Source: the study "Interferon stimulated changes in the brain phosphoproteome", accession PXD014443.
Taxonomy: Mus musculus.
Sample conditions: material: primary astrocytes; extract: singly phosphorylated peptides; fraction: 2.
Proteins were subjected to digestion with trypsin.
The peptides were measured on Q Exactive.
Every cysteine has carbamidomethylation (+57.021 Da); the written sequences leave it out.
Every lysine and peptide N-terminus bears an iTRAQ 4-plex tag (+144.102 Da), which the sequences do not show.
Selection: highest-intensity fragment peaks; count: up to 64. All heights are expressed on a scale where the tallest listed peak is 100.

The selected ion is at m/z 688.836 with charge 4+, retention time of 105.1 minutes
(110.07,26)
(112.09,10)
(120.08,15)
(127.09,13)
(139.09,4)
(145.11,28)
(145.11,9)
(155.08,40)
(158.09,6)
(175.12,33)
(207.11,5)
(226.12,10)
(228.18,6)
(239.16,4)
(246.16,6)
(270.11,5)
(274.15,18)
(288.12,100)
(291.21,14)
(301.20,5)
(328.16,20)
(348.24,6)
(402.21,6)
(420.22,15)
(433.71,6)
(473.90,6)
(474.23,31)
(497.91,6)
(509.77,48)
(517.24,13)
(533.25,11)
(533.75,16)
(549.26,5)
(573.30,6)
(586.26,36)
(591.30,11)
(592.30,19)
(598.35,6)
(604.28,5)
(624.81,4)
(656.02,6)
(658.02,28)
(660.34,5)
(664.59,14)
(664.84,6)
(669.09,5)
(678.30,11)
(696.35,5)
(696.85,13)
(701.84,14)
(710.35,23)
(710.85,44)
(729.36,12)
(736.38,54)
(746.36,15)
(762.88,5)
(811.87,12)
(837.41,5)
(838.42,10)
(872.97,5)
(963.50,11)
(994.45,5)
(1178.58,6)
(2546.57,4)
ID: EQDS[+79.9663]PPMKPGALDAIREETGSR - 99%
PTMs: phosphorylation on S4; Elemental formula: C106[13C]6H187N32[15N]2O42PS; Bonds covered: 10 of 21; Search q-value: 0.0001; Source protein: Reticulon-1 (Rtn1, Q8K0T0)
Fragment annotation:
112.09,R-NH3 immonium
145.11,whole tag
158.09,y1-NH3
175.12,y1
226.12,PGA internal
246.16,a1
270.11,ETG-H2O internal
274.15,b1
288.12,ETG internal
402.21,b2
420.22,y4
509.77,y9++
517.24,b3
549.26,y5
586.26,b4-H3PO4
592.30,b8-H3PO4++
598.35,PPMK internal
658.02,y17+++
678.30,y6
736.38,y14++